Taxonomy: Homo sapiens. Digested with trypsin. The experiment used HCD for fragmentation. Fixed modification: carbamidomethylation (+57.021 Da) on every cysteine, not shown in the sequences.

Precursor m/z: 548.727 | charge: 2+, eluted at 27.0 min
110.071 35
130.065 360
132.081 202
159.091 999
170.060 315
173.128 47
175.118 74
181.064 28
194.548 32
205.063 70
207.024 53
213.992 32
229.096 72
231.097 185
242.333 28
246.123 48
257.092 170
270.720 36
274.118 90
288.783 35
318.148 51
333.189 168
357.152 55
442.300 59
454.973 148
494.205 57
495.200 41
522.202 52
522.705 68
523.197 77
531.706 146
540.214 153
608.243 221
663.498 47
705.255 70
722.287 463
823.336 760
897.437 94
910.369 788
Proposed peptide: WSTNN(deam)CGTR - high
Cleavages seen: 6 of 8
Protein: Solute carrier organic anion transporter family member 1B1 (SLCO1B1, Q9Y6L6)
Neutral mass: 1095.439 Da
Residues whose order the peaks leave open: N5-C6, G7-T8
Identified fragments:
110.071 35 unknown
130.065 360 unknown
132.081 202 unknown
159.091 999 immonium W
170.060 315 unknown
173.128 47 unknown
175.118 74 y1
181.064 28 unknown
194.548 32 unknown
205.063 70 unknown
207.024 53 unknown
213.992 32 unknown
229.096 72 unknown
231.097 185 unknown
242.333 28 unknown
246.123 48 a2
257.092 170 unknown
270.720 36 unknown
274.118 90 b2
288.783 35 unknown
318.148 51 unknown
333.189 168 y3
357.152 55 b3-H2O
442.300 59 unknown
454.973 148 unknown
494.205 57 unknown
495.200 41 unknown
522.202 52 unknown
522.705 68 unknown
523.197 77 unknown
531.706 146 unknown
540.214 153 parent-NH3++
608.243 221 y5
663.498 47 unknown
705.255 70 y6-NH3
722.287 463 y6
823.336 760 y7
897.437 94 unknown
910.369 788 y8